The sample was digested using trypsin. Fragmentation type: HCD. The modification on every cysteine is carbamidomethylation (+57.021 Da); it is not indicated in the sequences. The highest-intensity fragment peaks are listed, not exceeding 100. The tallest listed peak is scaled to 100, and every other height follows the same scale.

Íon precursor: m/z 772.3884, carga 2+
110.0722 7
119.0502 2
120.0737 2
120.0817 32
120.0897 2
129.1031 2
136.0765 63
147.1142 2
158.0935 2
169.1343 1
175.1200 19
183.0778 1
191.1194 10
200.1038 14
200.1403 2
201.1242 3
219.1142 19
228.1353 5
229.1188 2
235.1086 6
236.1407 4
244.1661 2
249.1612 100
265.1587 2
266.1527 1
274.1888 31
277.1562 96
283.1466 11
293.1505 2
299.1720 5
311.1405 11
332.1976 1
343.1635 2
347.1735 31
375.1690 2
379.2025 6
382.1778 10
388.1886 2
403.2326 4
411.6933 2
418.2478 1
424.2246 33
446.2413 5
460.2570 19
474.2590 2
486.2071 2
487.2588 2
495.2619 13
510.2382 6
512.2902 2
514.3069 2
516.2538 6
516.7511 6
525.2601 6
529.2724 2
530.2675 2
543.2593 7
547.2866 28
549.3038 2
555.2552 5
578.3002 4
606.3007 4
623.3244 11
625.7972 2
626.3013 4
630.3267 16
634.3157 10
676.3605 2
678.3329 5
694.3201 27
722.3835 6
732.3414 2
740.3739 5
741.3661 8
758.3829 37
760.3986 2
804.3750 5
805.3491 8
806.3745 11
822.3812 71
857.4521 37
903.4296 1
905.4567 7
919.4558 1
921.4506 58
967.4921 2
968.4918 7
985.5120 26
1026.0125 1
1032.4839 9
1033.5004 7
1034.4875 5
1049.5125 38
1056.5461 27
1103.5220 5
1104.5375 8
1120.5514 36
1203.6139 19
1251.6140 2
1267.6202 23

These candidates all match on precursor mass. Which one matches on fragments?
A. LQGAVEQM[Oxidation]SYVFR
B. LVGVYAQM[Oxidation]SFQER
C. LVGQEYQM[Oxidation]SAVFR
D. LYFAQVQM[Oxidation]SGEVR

The answer is LYFAQVQM[Oxidation]SGEVR, option D.

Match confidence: 99%
Ion assignments:
- 120.0817: immonium F
- 136.0765: immonium Y
- 158.0935: y1-NH3+
- 175.1200: y1+
- 191.1194: FA-CO internal
- 200.1038: AQ internal
- 200.1403: QV-CO internal
- 201.1242: EV-CO internal
- 219.1142: FA internal
- 228.1353: QV internal
- 229.1188: EV internal
- 249.1612: a2+
- 274.1888: y2+
- 277.1562: b2+
- 283.1466: YF-CO internal
- 299.1720: AQV internal
- 311.1405: YF internal
- 347.1735: FAQ internal
- 375.1690: VQM[Oxidation] internal
- 382.1778: YFA internal
- 403.2326: y3+
- 411.6933: y7++
- 424.2246: b3+
- 446.2413: FAQV internal
- 460.2570: y4+
- 495.2619: b4+
- 510.2382: YFAQ internal
- 516.2538: y9-H2O++
- 516.7511: y9-NH3++
- 525.2601: y9++
- 529.2724: y5-H2O+
- 530.2675: y5-NH3+
- 547.2866: y5+
- 606.3007: b5-NH3+
- 623.3244: b5+
- 625.7972: y11-NH3++
- 630.3267: y6-CH4SO+
- 634.3157: y11++
- 694.3201: y6+
- 722.3835: b6+
- 758.3829: y7-CH4SO+
- 804.3750: y7-H2O+
- 805.3491: y7-NH3+
- 822.3812: y7+
- 857.4521: y8-CH4SO+
- 903.4296: y8-H2O+
- 921.4506: y8+
- 985.5120: y9-CH4SO+
- 1032.4839: y9-NH3+
- 1049.5125: y9+
- 1056.5461: y10-CH4SO+
- 1103.5220: y10-NH3+
- 1120.5514: y10+
- 1203.6139: y11-CH4SO+
- 1267.6202: y11+